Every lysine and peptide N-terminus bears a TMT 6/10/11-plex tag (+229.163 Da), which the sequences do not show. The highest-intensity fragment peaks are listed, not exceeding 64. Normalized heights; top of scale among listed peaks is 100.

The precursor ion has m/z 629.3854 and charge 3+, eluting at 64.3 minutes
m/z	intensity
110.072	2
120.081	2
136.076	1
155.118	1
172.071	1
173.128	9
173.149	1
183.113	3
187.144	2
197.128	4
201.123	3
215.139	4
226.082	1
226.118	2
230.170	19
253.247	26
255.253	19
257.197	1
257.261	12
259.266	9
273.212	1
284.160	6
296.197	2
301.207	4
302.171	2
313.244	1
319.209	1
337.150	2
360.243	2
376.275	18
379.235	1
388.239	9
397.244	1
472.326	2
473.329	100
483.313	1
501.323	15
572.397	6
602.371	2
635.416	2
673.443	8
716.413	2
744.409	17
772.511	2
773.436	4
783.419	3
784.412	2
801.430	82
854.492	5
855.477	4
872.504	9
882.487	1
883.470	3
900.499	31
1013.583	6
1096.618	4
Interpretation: ASIENGVLTVTVPK, probability 0.99
Monoisotopic mass: 1885.1290 Da
Precursor mass error: +2.8 ppm
Matched intensity: 79%
Backbone bonds with an ion: 12 of 13
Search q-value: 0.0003
Protein match: SHSP domain-containing protein (KIW84_072997, A0A9D4ZWQ5)
Organism: Pisum sativum
Precursor neutral mass: 1885.134 Da
Order taken from the database: E4-N5
Identified fragments: 376.28 (y1 +K), 473.33 (y2 +P), 572.40 (y3 +V), 673.44 (y4 +T), 772.51 (y5 +V), 301.21 (b1 +A), 388.24 (b2 +S), 501.32 (b3 +I), 744.41 (b5 +EN), 801.43 (b6 +G), 900.50 (b7 +V), 1013.58 (b8 +L), 483.31 (b3-18), 783.42 (b6-18), 882.49 (b7-18), 883.47 (b7-17), 1096.62 (b9-18), 273.21 (a1), 360.24 (a2), 716.41 (a5), 773.44 (a6), 872.50 (a7), 172.07 (int(NG)), 173.13 (int(SI-28)), 183.11 (int(SI-18)), 187.14 (int(LT-28)), 197.13 (int(VP)), 201.12 (int(SI)), 215.14 (int(LT)), 284.16 (int(TVT-18)), 302.17 (int(TVT)), 397.24 (int(VTVP)), 230.17 (tag ion)

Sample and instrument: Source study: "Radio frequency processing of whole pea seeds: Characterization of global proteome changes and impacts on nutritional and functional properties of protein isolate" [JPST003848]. The sample originates from Lathyrus oleraceus subsp. oleraceus. Recorded for this sample: material: seed protein isolate. Enzymatic digestion was performed using trypsin. Note that the instrument was Q Exactive.